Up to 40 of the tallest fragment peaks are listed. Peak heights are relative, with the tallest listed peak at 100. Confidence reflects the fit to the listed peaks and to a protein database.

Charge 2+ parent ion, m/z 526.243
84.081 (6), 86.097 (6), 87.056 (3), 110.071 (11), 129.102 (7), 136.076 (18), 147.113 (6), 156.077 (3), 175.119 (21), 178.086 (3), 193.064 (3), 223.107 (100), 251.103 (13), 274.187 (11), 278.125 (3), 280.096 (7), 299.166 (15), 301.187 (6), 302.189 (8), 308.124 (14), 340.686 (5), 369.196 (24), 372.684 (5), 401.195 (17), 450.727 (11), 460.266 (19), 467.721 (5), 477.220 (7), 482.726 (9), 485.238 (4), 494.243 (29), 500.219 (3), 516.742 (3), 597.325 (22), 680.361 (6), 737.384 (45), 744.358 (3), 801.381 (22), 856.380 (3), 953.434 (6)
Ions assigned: 110.07 is H immonium, 136.08 is Y immonium, 175.12 is y1, 223.11 is a2, 251.10 is b2, 274.19 is y2, 299.17 is y4 2+, 308.12 is b3, 340.69 is y5-CH4SO 2+, 369.20 is y6-CH4SO 2+, 372.68 is y5 2+, 401.20 is y6 2+, 450.73 is y7-CH4SO 2+, 460.27 is y3, 482.73 is y7 2+, 494.24 is parent-CH4SO 2+, 597.33 is y4, 680.36 is y5-CH4SO, 737.38 is y6-CH4SO, 744.36 is y5, 801.38 is y6
Candidate sequences: {"SYGM[Oxidation]HWVR": 0.99}
Monoisotopic mass: 1050.4705 Da; Share of listed intensity explained: 82%; Residues whose order the peaks leave open: none

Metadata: The sample material stems from Homo sapiens. Serum autoantibodies from pemphigus patients were affinity-purified on the autoantigen desmoglein, and the bound and unbound antibody fractions were sequenced by mass spectrometry. The aim was to define the clonal diversity and variable gene usage of the serum autoantibody response and compare it with genetic (phage display) data. Some patients were sampled repeatedly over years to follow clonal dynamics. Sample details: material: serum antibodies; extract: desmoglein affinity-purified (bound) fraction; method: LC-MS/MS, Q Exactive Plus. MS2 fragmentation method: HCD.